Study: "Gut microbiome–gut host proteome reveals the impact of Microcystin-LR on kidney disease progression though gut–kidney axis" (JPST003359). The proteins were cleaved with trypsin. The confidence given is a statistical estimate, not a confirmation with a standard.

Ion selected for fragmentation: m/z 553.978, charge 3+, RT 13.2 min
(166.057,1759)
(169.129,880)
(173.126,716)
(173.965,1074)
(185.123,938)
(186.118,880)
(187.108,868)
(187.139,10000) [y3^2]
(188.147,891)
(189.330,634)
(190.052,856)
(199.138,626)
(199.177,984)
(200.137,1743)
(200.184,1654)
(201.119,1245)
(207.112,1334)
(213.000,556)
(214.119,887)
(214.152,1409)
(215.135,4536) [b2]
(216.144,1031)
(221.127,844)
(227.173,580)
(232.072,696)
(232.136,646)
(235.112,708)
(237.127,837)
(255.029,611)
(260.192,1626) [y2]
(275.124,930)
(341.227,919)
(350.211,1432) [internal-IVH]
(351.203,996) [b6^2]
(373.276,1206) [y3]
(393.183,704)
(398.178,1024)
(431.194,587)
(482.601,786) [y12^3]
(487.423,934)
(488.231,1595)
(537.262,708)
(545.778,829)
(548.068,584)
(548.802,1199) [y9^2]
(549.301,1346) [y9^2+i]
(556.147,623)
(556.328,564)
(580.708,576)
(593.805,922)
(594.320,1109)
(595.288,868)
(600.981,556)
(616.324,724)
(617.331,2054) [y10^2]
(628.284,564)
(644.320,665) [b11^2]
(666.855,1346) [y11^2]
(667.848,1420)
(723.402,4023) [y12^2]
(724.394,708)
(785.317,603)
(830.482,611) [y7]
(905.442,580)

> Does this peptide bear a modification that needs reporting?
None to report.

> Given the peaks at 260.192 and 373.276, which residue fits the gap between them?
Gap of 113.084 observed, consistent with residue mass 113.084 for leucine or isoleucine (L/I).

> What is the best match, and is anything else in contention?
TLIVHHETQEVLIK, 99%